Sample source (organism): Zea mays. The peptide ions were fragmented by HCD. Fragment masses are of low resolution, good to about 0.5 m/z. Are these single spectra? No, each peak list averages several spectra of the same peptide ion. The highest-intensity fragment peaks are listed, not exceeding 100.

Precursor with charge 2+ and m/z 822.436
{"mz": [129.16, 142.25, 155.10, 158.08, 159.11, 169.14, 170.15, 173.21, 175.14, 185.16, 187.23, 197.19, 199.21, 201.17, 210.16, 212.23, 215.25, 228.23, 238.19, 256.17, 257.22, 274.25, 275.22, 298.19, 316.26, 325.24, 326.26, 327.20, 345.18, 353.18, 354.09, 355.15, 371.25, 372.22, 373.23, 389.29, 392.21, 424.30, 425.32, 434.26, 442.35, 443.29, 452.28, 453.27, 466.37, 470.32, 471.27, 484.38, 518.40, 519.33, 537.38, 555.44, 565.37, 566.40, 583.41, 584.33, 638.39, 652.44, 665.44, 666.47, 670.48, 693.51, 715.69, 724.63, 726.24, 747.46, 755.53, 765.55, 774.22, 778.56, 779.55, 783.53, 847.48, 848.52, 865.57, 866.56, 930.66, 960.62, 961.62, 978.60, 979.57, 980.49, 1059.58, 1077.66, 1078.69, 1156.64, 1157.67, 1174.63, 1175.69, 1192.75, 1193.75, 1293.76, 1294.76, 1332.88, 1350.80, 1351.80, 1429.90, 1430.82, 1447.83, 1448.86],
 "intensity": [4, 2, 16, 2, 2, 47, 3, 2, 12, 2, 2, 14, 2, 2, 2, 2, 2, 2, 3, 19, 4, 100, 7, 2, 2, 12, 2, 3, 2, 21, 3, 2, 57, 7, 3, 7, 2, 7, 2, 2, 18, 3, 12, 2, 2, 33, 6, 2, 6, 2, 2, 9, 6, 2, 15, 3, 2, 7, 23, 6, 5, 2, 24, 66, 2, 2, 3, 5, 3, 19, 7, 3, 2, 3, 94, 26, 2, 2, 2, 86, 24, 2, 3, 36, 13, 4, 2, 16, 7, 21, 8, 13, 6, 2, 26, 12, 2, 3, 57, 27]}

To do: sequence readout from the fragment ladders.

Since the precursor at m/z 822.436 has charge 2+, its neutral mass is 1642.857 Da.

The y series is read from the C-terminus and starts from water plus a proton (19.018):
y1 175.14: +156.12 = R
y2 274.25: +99.11 = V
y3 389.29: +115.04 = D
y4 518.40: +129.11 = E
y5 665.44: +147.04 = F
y6 778.56: +113.12 = L/I
y7 865.57: +87.01 = S
y8 978.60: +113.03 = L/I
y9 1077.66: +99.06 = V
y10 1192.75: +115.09 = D
y11 1293.76: +101.01 = T
y12 1350.80: +57.04 = G
y13 1447.83: +97.03 = P
From the end of the y ladder to the whole peptide (MH+): 196.03 = tentatively P + V, order unknown

For the b series, read from the N-terminus and start from a proton (1.007):
b2 197.19: +196.18 = tentatively P + V, order unknown
b? 452.28: +255.09 = tentatively R + V, order unknown
b? 666.47: +214.19 = tentatively D + V, or L/I + T, order unknown
b? 779.55: +113.08 = L/I
b? 866.56: +87.01 = S

Sequence with mass gaps: (196.18 Da)PGTDVLSLFEDVR. L is written for L/I.

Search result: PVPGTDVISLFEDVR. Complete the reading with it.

The gap of 196.18 is PV, calculated 196.121.
The whole peptide comes to 1642.857 Da, against 1642.857 measured.

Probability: 0.99
Identified fragments: 169.14 is a2, 175.14 is y1, 197.19 is b2, 256.17 is y2-H2O, 274.25 is y2, 371.25 is y3-H2O, 389.29 is y3, 424.30 is a5, 434.26 is b5-H2O, 452.28 is b5, 453.27 is b5 13C, 518.40 is y4, 519.33 is y4 13C, 665.44 is y5, 666.47 is b7, 715.69 is y13-H2O++, 724.63 is y13++, 774.22 is y14++, 778.56 is y6, 779.55 is b8, 847.48 is y7-H2O, 865.57 is y7, 866.56 is b9, 960.62 is y8-H2O, 978.60 is y8, 1059.58 is y9-H2O, 1077.66 is y9, 1078.69 is y9 13C, 1174.63 is y10-H2O, 1192.75 is y10, 1193.75 is y10 13C, 1293.76 is y11, 1294.76 is y11 13C, 1350.80 is y12, 1351.80 is y12 13C, 1429.90 is y13-H2O, 1430.82 is y13-NH3, 1447.83 is y13, 1448.86 is y13 13C